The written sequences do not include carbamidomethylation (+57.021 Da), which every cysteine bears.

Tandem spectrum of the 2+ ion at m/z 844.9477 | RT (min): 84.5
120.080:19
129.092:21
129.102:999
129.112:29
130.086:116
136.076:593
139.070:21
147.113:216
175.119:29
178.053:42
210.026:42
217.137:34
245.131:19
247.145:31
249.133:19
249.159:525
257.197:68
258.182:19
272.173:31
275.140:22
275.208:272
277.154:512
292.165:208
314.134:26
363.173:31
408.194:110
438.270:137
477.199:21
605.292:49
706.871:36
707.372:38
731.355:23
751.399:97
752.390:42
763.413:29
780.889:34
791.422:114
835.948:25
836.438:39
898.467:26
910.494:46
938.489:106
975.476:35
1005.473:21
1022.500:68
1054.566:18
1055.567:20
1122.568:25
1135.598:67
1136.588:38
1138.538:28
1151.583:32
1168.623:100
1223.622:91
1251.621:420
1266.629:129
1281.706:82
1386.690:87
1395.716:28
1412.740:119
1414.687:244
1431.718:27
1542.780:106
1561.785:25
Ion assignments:
m/z 147.113: y1
m/z 275.208: y2
m/z 438.270: y3
m/z 751.399: y6
m/z 898.467: y7
m/z 1054.566: y8
m/z 1168.623: y9
m/z 1281.706: y10
m/z 1412.740: y11
m/z 706.871: y11++
m/z 763.413: y12++
m/z 277.154: b2
m/z 408.194: b3
m/z 791.422: b6
m/z 938.489: b7
m/z 1122.568: b9
m/z 1251.621: b10
m/z 1414.687: b11
m/z 1542.780: b12
m/z 129.102: y1-H2O
m/z 130.086: y1-NH3
m/z 257.197: y2-H2O
m/z 258.182: y2-NH3
m/z 1151.583: y9-NH3
m/z 1395.716: y11-NH3
m/z 249.159: a2
m/z 910.494: a7
m/z 1223.622: a10
m/z 1386.690: a11
m/z 835.948: p-H2O++
m/z 836.438: p-NH3++
m/z 217.137: int. LM-CO
m/z 245.131: int. LM
m/z 292.165: int. YK
m/z 314.134: int. PSE
m/z 477.199: int. PSEY
m/z 605.292: int. PSEYK
m/z 120.080: imm(F)
m/z 129.112: imm(R)
m/z 136.076: imm(Y)
m/z 707.372: y11++ isotope
m/z 1055.567: y8 isotope
Sequence: YLMINRFPSEYKK - almost certain
Molecular formula: C79H121N19O20S | Share of listed intensity explained: 88% | Cleavages seen: 11 of 12 | Neutral mass: 1687.881 Da

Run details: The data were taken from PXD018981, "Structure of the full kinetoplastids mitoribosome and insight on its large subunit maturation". The study covers Leishmania tarentolae and Trypanosoma cruzi cruzi. Cleaved with trypsin. The instrument was Q Exactive, and the fragmentation method was HCD.